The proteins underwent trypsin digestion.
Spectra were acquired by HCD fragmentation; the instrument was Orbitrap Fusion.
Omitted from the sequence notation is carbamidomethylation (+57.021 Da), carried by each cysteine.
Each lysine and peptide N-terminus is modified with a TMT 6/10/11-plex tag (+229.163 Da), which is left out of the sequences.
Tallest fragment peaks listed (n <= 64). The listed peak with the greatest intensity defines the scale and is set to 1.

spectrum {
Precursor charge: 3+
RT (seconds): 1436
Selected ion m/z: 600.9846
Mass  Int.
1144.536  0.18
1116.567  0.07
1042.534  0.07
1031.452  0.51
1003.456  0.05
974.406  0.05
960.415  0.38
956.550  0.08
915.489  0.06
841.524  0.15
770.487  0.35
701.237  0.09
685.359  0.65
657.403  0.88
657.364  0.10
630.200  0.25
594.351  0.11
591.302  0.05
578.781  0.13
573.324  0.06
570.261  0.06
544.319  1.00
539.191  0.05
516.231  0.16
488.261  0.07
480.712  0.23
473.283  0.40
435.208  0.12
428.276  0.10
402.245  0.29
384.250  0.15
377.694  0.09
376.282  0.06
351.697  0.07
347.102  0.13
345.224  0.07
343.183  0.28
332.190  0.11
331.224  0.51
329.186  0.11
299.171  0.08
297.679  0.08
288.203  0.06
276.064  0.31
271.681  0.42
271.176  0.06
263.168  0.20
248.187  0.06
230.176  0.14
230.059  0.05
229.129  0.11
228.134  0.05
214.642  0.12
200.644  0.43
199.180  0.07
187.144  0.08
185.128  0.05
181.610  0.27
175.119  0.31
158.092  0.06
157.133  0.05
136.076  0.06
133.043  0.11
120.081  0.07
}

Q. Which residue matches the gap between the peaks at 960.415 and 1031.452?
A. Gap: 71.037 | Match: alanine (A) | Residue mass: 71.037

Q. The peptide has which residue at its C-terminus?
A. Arginine, written R.

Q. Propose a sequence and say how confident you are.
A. TPPCCDALIAAGVAR, near certain

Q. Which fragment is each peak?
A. 175.119 y1 | 345.224 y3 | 402.245 y4 | 473.283 y5 | 544.319 y6 | 657.403 y7 | 770.487 y8 | 841.524 y9 | 956.550 y10 | 685.359 b4 | 960.415 b6 | 1031.452 b7 | 1144.536 b8 | 158.092 y1-NH3 | 229.129 y2-NH3 | 1003.456 a7 | 157.133 AL-CO internal | 185.128 AL internal | 228.134 AGV internal | 276.064 CD internal | 299.171 AAGV internal | 347.102 CDA internal | 630.200 PPCCD internal | 701.237 PPCCDA internal | 133.043 Imm-C(cam)

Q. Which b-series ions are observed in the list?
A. b4, b6, b7 and b8.